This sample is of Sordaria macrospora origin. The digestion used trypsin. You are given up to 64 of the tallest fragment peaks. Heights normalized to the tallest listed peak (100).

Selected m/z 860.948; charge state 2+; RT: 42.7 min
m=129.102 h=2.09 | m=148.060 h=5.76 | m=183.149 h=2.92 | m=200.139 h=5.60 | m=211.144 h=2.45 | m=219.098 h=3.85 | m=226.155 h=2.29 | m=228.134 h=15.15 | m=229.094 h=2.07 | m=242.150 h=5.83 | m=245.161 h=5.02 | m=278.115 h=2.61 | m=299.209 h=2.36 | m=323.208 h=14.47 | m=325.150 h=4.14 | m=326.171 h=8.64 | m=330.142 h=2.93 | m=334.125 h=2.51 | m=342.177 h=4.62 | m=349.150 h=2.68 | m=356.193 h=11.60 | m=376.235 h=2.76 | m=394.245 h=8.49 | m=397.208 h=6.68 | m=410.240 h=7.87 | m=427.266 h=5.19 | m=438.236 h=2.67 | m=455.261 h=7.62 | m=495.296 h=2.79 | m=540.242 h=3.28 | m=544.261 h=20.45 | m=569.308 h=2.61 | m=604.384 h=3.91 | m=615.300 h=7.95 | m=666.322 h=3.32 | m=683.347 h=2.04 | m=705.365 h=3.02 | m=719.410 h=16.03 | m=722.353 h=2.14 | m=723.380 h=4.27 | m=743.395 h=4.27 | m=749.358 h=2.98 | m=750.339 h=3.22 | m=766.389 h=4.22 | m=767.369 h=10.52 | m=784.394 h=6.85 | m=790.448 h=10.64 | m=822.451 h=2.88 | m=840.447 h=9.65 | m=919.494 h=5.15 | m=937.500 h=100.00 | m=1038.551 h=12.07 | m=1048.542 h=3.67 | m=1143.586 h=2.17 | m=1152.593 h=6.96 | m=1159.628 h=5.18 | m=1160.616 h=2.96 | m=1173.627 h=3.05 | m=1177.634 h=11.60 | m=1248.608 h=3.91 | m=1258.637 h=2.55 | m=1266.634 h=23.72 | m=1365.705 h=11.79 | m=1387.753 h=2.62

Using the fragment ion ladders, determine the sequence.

The precursor m/z of 860.948 at charge 2+ translates to a neutral mass of 1719.881 Da.

Take water plus a proton (19.018) as the start and read the y series from the C-terminus:
y1 148.060: +129.042 = E
y2 219.098: +71.038 = A
y3 334.125: +115.027 = D
y5 544.261: +210.136 = a gap, perhaps L/I + P
y6 615.300: +71.039 = A
y7 743.395: +128.095 = K
y8 840.447: +97.052 = P
y9 937.500: +97.053 = P
y10 1038.551: +101.051 = T
y11 1152.593: +114.042 = N
y12 1266.634: +114.041 = N
y13 1365.705: +99.071 = V
The whole peptide (MH+) lies 355.18 above the last y ion, matching a stretch of undetermined residues

With a proton (1.007) as the starting point, the b ladder from the N-terminus reads:
b 228.134: +227.127 = a gap, perhaps A + R, or L/I + N, or Q + V
b 356.193: +128.059 = Q
b 455.261: +99.068 = V
b 569.308: +114.047 = N
b 683.347: +114.039 = N
b 784.394: +101.047 = T
b 1177.634: +393.240 = a stretch of undetermined residues

What the steps support is [gap 227.127]QVNNTPPKA[gap 210.136]DAE; they leave the rest open.

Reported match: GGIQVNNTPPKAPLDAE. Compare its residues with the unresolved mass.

227.127 Da is GGI, whose residues add up to 227.127.
210.136 Da is PL, whose residues add up to 210.137.
The peptide's calculated mass is 1719.879 Da.

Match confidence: very high, 99%
Fragment matches: y(1) +E at 148.060 | y(2) +A at 219.098 | y(3) +D at 334.125 | y(5) +PL at 544.261 | y(6) +A at 615.300 | y(7) +K at 743.395 | y(8) +P at 840.447 | y(9) +P at 937.500 | y(10) +T at 1038.551 | y(11) +N at 1152.593 | y(12) +N at 1266.634 | y(13) +V at 1365.705 | b(3) +GGI at 228.134 | b(4) +Q at 356.193 | b(5) +V at 455.261 | b(6) +N at 569.308 | b(7) +N at 683.347 | b(8) +T at 784.394 | b(12) at 1177.634 | y(9)-18 at 919.494 | b(5)-17 at 438.236 | b(7)-17 at 666.322 | b(8)-18 at 766.389 | b(8)-17 at 767.369 | b(12)-18 at 1159.628 | b(12)-17 at 1160.616 | a(3) at 200.139 | a(5) at 427.266 | int PL-28 at 183.149 | int PL at 211.144 | int PK at 226.155 | int NN at 229.094 | int IQ at 242.150 | int PPK at 323.208 | int PLD at 326.171 | int NNT at 330.142 | int QVN at 342.177 | int PPKA at 394.245 | int APLD at 397.208 | int PPKAPL at 604.384